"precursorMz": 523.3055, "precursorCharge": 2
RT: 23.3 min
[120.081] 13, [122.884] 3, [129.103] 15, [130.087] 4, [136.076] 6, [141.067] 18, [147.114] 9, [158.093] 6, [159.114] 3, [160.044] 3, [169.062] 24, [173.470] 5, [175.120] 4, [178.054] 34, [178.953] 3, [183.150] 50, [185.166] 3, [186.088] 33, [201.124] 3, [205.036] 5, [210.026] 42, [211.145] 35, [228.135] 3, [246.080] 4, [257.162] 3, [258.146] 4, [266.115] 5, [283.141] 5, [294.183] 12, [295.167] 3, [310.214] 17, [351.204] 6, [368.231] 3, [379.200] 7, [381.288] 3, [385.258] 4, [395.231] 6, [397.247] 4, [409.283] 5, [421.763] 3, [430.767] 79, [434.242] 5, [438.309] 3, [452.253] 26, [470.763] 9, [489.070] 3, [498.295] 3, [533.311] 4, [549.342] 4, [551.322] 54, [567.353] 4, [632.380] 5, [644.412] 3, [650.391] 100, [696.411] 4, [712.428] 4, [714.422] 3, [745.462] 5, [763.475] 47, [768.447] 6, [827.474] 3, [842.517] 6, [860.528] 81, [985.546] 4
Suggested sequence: ANPLVVGTFK
Assignment confidence: confident, 99%
Modifications: none | Precursor mass error: -0.3 ppm | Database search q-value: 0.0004 | Neutral mass: 1044.596 Da
Fragment annotation: immonium F 120.081; y1-18 129.103; y1-17 130.087; y1 147.114; a2 158.093; b2-17 169.062; int(PL-28) 183.150; b2 186.088; int(PL) 211.145; int(VGT) 258.146; b3-17 266.115; b3 283.141; y2 294.183; int(PLV) 310.214; b4-17 379.200; y3 395.231; int(PLVV) 409.283; y8-18^2+ 421.763; y8^2+ 430.767; y4-18 434.242; y4 452.253; y5-18 533.311; y5 551.322; int(PLVVGT) 567.353; y6-18 632.380; y6 650.391; y7-18 745.462; y7 763.475; y8-18 842.517; y8 860.528

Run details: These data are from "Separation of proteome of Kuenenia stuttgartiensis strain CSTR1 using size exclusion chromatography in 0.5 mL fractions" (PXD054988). Sample from Candidatus Kuenenia stuttgartensis. Experimental condition: run type: fraction series; strain: CSTR1; material: cell extract; extract: size exclusion fraction F4 (0.5 mL); fraction: F4. Digestion enzyme: trypsin. Setup: Orbitrap Fusion, HCD.